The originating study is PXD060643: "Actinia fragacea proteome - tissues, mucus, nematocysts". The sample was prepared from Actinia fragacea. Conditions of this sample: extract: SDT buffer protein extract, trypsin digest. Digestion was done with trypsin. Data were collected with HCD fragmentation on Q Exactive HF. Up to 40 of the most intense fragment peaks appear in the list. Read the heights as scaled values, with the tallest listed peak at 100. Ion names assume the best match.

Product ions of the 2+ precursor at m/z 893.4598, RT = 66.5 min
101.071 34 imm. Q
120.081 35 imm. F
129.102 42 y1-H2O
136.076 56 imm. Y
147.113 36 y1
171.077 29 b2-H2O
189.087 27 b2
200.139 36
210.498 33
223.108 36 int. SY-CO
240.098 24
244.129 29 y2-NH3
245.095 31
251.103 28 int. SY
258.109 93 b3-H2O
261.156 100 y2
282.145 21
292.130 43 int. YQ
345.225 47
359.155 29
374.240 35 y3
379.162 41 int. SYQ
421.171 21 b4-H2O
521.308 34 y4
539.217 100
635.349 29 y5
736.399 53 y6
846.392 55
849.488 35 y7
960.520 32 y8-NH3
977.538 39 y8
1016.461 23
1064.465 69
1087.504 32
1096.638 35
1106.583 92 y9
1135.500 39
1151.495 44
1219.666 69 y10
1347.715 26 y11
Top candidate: STSYQLEQLTNFINK 0.99
Calculated monoisotopic mass: 1784.8945 Da
Mass error: +5.9 ppm
Explained intensity: 64%
Source protein: glutamyl aminopeptidase (LOC116299877, A0A6P8I8R5)
Residues: 931-945
Observed mass: 1784.905 Da
Cleavage: one end was not made by the enzyme
Order not shown by the fragments: S1-T2, S3-Y4